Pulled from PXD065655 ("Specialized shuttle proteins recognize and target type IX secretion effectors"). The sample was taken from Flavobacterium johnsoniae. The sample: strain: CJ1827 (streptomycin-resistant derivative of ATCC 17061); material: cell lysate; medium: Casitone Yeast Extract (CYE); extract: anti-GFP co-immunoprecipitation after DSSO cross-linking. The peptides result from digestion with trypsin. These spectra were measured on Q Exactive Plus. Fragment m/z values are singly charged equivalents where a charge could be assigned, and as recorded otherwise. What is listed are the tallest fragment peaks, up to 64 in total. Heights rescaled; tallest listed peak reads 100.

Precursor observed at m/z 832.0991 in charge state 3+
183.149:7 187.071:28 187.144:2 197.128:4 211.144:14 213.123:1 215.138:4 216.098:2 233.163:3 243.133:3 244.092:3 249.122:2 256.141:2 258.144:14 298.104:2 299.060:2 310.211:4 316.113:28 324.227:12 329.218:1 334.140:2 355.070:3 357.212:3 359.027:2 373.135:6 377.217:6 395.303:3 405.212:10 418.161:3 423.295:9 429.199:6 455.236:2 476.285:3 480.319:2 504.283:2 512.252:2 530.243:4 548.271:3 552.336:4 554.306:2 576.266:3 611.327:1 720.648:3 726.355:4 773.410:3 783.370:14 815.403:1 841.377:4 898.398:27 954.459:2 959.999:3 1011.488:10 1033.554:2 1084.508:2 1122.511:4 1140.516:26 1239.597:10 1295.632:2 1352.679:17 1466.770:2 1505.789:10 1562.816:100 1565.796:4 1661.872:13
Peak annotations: 455.236: y4; 554.306: y5; 726.355: y6; 783.370: y7; 898.398: y8; 1011.488: y9; 1140.516: y10; 1239.597: y11; 1352.679: y12; 1562.816: y14; 1661.872: y15; 959.999: y18^2; 1033.554: y19^2; 187.071: b2; 316.113: b3; 429.199: b4; 576.266: b5; 1122.511: y10-18; 773.410: y14-17^2; 298.104: b3-18; 815.403: b8-18; 548.271: a5; 183.149: int. PI-28; 197.128: int. VP; 211.144: int. PI; 215.138: int. EL-28; 243.133: int. EL; 249.122: int. FT; 258.144: int. TGV; 310.211: int. VPI; 324.227: int. PIL; 357.212: int. TGVV; 405.212: int. FTGV; 423.295: int. VPIL; 552.336: int. PILVE
Likeliest peptide: GEELFTGVVPILVELDGD[Carbamidomethyl]VNGHK
Estimated confidence: tentative, 50%
Runners-up: GEELFTGVVPILVELDGDVNGH[Carbamidomethyl]K (speculative, 20%)